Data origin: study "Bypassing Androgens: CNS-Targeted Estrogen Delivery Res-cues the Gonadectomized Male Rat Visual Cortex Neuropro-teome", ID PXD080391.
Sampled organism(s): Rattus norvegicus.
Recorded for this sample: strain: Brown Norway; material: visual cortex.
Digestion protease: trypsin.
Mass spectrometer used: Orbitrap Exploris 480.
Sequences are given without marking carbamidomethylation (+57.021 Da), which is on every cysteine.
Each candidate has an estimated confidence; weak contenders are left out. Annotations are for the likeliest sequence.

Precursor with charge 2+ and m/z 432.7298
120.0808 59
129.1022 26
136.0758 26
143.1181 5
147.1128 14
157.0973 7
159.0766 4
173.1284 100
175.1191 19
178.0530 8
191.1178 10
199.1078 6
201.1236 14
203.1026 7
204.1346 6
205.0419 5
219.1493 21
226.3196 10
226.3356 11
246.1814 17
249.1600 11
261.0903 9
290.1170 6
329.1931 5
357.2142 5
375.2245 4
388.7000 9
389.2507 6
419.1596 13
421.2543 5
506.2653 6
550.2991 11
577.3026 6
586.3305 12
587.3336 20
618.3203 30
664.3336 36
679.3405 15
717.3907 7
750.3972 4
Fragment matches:
- y1 +K, 147.11
- y2 +V, 246.18
- y3 +E, 375.22
- y4 +M, 506.27
- y5 +A, 577.30
- y6 +S, 664.33
- b2 +SL, 201.12
- y1-H2O, 129.10
- y3-H2O, 357.21
- a2, 173.13
- internal SAM, 290.12
- internal SAME, 419.16
Putative peptide: SLSAMEVK
Posterior probability: 99%
Modified residues: none
Theoretical neutral mass: 863.4423 Da
Error: +3.2 ppm
Matched intensity: 42%
From protein: Alanine--tRNA ligase, cytoplasmic (Aars1, P50475)
Neutral mass: 863.445 Da